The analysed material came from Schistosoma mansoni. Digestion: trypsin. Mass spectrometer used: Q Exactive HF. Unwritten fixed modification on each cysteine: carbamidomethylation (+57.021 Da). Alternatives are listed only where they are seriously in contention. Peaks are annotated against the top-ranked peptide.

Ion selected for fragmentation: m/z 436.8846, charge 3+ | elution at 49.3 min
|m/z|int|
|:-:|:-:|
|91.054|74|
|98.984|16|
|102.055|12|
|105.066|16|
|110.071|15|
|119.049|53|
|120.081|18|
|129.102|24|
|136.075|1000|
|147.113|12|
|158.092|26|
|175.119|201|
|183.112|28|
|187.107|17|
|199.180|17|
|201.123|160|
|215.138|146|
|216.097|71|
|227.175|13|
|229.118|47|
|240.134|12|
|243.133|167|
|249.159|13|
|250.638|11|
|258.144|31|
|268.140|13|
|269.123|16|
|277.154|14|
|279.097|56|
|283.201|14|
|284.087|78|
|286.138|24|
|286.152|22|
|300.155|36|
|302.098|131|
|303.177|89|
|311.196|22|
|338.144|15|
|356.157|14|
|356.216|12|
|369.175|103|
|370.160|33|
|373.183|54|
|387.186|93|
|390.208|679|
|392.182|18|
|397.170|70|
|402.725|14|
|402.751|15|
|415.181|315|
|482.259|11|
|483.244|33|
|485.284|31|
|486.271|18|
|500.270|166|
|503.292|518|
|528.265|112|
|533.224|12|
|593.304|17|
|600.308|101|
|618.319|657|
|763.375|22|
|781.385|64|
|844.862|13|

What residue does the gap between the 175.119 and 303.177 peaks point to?
The observed gap, 128.058, agrees with the residue mass of glutamine (Q), 128.059.

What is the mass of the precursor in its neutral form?
The neutral mass is 1307.632 Da, from (m/z − 1.00728) × 3.

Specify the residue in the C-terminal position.
Arginine [R].

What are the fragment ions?
102.055: imm(E) | 136.075: imm(Y) | 158.092: y1-17 | 175.119: y1 | 183.112: internal LS-18 | 201.123: internal LS | 215.138: a2 | 216.097: internal SQ | 229.118: internal DI | 243.133: b2 | 249.159: internal IY-28 | 277.154: internal IY | 279.097: internal YD | 284.087: internal EGD-18 | 286.138: internal GDI | 286.152: y2-17 | 300.155: b3 | 302.098: internal EGD | 303.177: y2 | 373.183: y3-17 | 387.186: a4 | 390.208: y3 | 392.182: internal DIY | 397.170: b4-18 | 415.181: b4 | 485.284: y4-18 | 500.270: a5 | 503.292: y4 | 528.265: b5 | 600.308: y5-18 | 618.319: y5 | 763.375: y6-18 | 781.385: y6

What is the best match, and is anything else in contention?
LEGDIYDLSQR
Estimated confidence: almost certain

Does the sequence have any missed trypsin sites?
None present.

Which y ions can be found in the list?
y1, y2, y3, y4, y5 and y6.

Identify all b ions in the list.
b2, b3, b4 and b5.

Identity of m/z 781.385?
Peak at m/z 781.385, assigned y6: the last 6 residues (YDLSQR), charge 1+.